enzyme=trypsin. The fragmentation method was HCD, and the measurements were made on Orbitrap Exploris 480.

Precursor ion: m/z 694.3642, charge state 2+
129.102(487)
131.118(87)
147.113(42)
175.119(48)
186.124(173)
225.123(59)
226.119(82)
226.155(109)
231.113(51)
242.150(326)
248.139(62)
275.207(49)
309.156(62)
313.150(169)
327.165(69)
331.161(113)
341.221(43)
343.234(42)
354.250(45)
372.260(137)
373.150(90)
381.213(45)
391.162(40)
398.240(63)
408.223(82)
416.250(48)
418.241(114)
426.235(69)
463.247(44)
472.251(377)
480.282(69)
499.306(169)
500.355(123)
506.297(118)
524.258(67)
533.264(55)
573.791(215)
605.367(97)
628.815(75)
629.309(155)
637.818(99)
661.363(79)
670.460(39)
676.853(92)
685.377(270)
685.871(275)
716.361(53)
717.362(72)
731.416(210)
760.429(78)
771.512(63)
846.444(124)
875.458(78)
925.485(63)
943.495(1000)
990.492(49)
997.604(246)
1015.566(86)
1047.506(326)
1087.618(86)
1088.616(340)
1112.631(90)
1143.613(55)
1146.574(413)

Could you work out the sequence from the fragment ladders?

The uncharged mass of the precursor at m/z 694.3642 (2+) is 1386.714 Da.

The y ions, taken from the C-terminus, build up from water plus a proton (19.018):
y1 175.119: +156.101 = R
y ion 418.241: +243.122 = a gap that may be D + K, or R + S (this step gives no order)
y ion 533.264: +115.023 = D
y ion 661.363: +128.099 = K
y ion 760.429: +99.066 = V
y ion 875.458: +115.029 = D
y ion 990.492: +115.034 = D
y ion 1047.506: +57.014 = G
y ion 1146.574: +99.068 = V
From the final y ion to the whole peptide (MH+): 241.15 = a gap that may be L/I + Q (this step gives no order)

The b ions, taken from the N-terminus, build up from a proton (1.007):
b2 242.150: +241.143 = a gap that may be L/I + Q (this step gives no order)
b3 341.221: +99.071 = V
b4 398.240: +57.019 = G

What the steps support is <241.143>VGDDVKD<243.122>R; they leave the rest open.

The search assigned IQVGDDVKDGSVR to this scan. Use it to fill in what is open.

241.143 = IQ (calculated 241.143)
243.122 = GSV (calculated 243.122)
The whole peptide comes to 1386.710 Da, against 1386.714 measured.

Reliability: 0.99
What each peak is:
175.119 → y(1)
418.241 → y(4)
533.264 → y(5)
661.363 → y(6)
760.429 → y(7)
875.458 → y(8)
990.492 → y(9)
1047.506 → y(10)
524.258 → y(10)^2
1146.574 → y(11)
573.791 → y(11)^2
637.818 → y(12)^2
242.150 → b(2)
341.221 → b(3)
398.240 → b(4)
628.815 → y(12)-H2O^2
629.309 → y(12)-NH3^2
225.123 → b(2)-NH3
381.213 → b(4)-NH3
Apparently also in the isolation window: QFDPETGLPKKK (2+, m/z 694.38): y(1) 147.113, y(2) 275.207, b(3) 391.162, y(4) 500.355, y(6) 670.460, y(7) 771.512, y(9) 997.604, y(10) 1112.631